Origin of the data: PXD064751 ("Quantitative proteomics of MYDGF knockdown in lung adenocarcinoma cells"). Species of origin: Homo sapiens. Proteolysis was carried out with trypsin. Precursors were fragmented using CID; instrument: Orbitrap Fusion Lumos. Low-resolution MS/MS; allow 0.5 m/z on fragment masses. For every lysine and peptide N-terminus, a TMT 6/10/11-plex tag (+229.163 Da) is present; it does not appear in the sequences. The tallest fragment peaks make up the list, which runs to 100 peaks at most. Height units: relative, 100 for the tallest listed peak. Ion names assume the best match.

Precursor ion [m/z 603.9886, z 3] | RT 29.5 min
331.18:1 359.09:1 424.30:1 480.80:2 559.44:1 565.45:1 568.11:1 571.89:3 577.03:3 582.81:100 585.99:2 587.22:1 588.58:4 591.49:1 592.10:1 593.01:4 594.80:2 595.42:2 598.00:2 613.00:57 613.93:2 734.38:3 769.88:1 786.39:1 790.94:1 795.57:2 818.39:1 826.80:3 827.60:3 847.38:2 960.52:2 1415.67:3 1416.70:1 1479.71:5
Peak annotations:
734.38: b4
960.52: b6
1479.71: b11
598.00: p-H2O(3+)
Rank 1: EFNNLLVM[Oxidation]GTDRR
How sure: 90%
PTMs: oxidation on M8; Error: +1.9 ppm; Share of listed intensity explained: 5%; Backbone bonds with an ion: 3 of 12; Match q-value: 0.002; Observed mass: 1808.944 Da